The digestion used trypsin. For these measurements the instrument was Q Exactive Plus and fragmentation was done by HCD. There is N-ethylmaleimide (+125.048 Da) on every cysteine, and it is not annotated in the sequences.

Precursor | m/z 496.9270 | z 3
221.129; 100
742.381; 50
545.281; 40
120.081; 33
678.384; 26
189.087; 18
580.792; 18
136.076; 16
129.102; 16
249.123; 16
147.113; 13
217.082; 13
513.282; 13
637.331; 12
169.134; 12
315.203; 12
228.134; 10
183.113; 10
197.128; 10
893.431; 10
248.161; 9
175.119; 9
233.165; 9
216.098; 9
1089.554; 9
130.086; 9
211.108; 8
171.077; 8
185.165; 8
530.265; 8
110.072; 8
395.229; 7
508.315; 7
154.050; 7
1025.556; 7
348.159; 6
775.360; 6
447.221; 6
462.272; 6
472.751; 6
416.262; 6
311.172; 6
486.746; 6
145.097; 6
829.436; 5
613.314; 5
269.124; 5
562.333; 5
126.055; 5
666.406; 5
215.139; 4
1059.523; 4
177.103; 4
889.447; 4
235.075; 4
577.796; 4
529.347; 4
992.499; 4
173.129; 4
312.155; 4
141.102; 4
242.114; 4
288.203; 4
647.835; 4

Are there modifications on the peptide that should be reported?
Yes, record oxidation on M8.

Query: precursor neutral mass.
Using (m/z − 1.00728) × 3, the mass is 1487.759 Da.

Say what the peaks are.
147.113 (y1 +K), 315.203 (y3 +PA), 462.272 (y4 +F), 893.431 (y7 +FM[+15.9949]H), 447.221 (y7++), 992.499 (y8 +V), 1089.554 (y9 +P), 545.281 (y9++), 228.134 (b2 +LN), 129.102 (y1-H2O), 130.086 (y1-NH3), 829.436 (y7-CH4SO), 1025.556 (y9-CH4SO), 513.282 (y9-CH4SO++), 211.108 (b2-NH3), 311.172 (b3-H2O), 312.155 (b3-NH3), 775.360 (int(PVFM[+15.9949]HF)), 110.072 (imm. H), 120.081 (imm. F)

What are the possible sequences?
LNTAPVFM[+15.9949]HFPAK - near certain
Probably co-isolated: SELTDYDHIQLR (3+), giving 175.119 (y1), 217.082 (b2), 288.203 (y2), 416.262 (y3), 529.347 (y4), 666.406 (y5), 1059.523 (y8)